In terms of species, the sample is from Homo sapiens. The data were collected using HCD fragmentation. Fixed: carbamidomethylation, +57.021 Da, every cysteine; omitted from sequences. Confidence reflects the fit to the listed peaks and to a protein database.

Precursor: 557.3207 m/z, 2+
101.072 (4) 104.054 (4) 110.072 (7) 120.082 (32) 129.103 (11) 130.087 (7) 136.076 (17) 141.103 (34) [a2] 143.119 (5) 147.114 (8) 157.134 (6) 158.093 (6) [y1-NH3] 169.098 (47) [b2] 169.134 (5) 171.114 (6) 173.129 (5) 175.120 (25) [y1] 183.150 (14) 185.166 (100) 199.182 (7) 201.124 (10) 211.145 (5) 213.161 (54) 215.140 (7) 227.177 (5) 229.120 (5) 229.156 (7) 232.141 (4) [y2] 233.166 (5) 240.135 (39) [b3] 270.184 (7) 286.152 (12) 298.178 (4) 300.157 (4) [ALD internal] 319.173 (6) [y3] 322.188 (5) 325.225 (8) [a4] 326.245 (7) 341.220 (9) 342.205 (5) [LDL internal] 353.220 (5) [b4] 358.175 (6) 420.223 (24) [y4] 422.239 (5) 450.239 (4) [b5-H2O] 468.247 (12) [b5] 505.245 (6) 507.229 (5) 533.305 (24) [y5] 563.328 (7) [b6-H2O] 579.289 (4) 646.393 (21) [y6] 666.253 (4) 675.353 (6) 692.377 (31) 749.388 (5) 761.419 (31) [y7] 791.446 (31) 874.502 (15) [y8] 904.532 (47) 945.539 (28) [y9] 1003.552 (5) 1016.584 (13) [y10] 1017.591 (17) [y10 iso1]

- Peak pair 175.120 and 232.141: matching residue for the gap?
  Spacing 57.021 -> glycine (G), residue mass 57.021.

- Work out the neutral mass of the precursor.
  The expression (m/z − 1.00728) × 2 evaluates to 1112.627 Da.

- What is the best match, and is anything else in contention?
  PAALDLITSGR (prob. 99%)